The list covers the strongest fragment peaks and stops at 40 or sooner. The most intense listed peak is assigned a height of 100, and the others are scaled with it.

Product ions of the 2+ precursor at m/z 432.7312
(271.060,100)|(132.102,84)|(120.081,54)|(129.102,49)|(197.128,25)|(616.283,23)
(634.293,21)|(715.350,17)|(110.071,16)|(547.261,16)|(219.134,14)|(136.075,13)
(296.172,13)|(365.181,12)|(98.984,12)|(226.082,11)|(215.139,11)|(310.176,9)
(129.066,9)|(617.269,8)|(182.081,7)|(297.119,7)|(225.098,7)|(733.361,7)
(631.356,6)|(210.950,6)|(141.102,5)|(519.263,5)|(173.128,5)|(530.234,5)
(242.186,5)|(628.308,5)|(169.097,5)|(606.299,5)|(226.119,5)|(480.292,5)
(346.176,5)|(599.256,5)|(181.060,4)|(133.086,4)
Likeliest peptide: [-17.0265]-QNAIHSVL
Confidence: almost certain
Formula: C38H61N11O12 | Mass error: -2.6 ppm | Matched intensity: 36% | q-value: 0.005 | Protein's organism: Homo sapiens | Residues the ladder does not order: Q1-N2, I4-H5
Interpreted peaks: 110.071 imm H, 132.102 y1, 226.082 b2, 297.119 b3, 519.263 a5, 530.234 b5-NH3, 547.261 b5, 606.299 a6, 616.283 b6-H2O, 617.269 b6-NH3, 634.293 b6, 715.350 b7-H2O, 733.361 b7

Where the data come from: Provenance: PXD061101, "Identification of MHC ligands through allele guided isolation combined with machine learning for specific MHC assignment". Source species: Homo sapiens. Sample details: strain: LP-1; material: cell line MHC class I immunopeptides; extract: sequential acetonitrile elution (mix). The spectra come from peptides that were not subjected to protease digestion. Acquisition: HCD on Q Exactive.